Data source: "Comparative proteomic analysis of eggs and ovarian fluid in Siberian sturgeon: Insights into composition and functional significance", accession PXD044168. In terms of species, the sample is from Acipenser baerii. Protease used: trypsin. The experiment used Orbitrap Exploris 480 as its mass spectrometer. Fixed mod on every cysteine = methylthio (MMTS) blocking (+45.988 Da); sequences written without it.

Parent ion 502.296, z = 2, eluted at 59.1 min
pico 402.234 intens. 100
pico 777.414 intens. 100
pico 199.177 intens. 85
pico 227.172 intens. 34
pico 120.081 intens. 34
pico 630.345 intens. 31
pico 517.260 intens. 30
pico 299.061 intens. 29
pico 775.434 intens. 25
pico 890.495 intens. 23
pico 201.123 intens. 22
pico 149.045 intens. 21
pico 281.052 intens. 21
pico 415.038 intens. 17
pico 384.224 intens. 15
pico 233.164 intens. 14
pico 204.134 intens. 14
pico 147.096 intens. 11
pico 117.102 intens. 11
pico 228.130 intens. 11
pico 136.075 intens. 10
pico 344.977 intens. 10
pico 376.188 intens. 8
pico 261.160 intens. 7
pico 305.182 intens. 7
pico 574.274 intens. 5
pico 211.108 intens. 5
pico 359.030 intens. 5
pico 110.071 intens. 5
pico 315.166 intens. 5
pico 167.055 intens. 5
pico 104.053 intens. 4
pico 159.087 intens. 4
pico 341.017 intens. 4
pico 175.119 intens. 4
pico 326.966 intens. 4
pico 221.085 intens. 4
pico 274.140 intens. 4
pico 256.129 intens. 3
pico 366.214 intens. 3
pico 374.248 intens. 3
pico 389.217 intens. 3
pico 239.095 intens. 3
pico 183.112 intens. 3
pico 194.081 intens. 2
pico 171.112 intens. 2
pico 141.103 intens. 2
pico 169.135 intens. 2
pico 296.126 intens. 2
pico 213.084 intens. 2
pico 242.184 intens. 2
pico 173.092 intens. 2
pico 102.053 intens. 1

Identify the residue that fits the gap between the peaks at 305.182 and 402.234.
The interval measures 97.052 and matches proline (P), residue mass 97.053.

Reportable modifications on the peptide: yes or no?
None.

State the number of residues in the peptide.
Its length is 9 residues.

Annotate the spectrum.
204.134 [y2 +GK]; 305.182 [y3 +T]; 402.234 [y4 +P]; 517.260 [y5 +D]; 630.345 [y6 +L]; 777.414 [y7 +F]; 389.217 [y7 2+]; 890.495 [y8 +L]; 227.172 [b2 +IL]; 374.248 [b3 +F]; 384.224 [y4-H2O]; 199.177 [a2]; 233.164 [int LF-CO]; 256.129 [int PTG]; 261.160 [int LF]; 376.188 [int FLD]; 120.081 [imm F]

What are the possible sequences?
1. ILFLDPTGK (99%)

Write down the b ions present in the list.
b2 and b3.

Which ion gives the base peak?
The ion observed at m/z 402.234 is y4. It represents the last 4 residues (PTGK), charge 1+.